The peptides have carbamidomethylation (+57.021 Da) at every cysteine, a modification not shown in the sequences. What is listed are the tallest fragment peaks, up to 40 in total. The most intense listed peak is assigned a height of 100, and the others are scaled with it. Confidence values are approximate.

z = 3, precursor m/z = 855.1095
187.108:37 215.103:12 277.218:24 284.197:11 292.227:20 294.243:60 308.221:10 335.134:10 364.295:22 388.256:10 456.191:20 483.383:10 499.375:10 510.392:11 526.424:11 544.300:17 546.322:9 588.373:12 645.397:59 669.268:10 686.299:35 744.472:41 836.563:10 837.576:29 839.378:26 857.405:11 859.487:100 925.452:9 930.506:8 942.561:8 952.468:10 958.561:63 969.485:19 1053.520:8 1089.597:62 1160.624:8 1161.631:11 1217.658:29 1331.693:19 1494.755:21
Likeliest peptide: DVEENVGLIVYNGAMVDVGSLLQK picked at isotope +1
Assignment confidence: highly likely
Elemental formula: C112H184N28O38S
Theoretical neutral mass: 2561.3047 Da
Neutral mass: 2562.307 Da (M+1 peak)
Residues whose order the peaks leave open: D1-V2, E3-V6, G7-I9, S20-L21, L22-K24
Fragment assignments: a_2 (187.108); b_2 (215.103); GLI internal (284.197); YNG internal (335.134); y_3 (388.256); y_5 (588.373); y_6 (645.397); b_6-17 (669.268); b_6 (686.299); y_7 (744.472); b_8-17 (839.378); y_8 (859.487); y_18-17^2+ (930.506); b_9-17 (952.468); y_9 (958.561); b_9 (969.485); y_10 (1089.597); y_11 (1160.624); y_11 isotope (1161.631); y_12 (1217.658); y_13 (1331.693); y_14 (1494.755)

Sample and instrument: Species sampled: Homo sapiens. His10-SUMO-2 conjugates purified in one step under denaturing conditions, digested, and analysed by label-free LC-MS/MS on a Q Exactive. Sample details: strain: U2OS; treatment: untreated; time: 0 h; extract: His10-SUMO-2 conjugate purification (denaturing). Proteins were subjected to digestion with trypsin. Acquired with HCD fragmentation.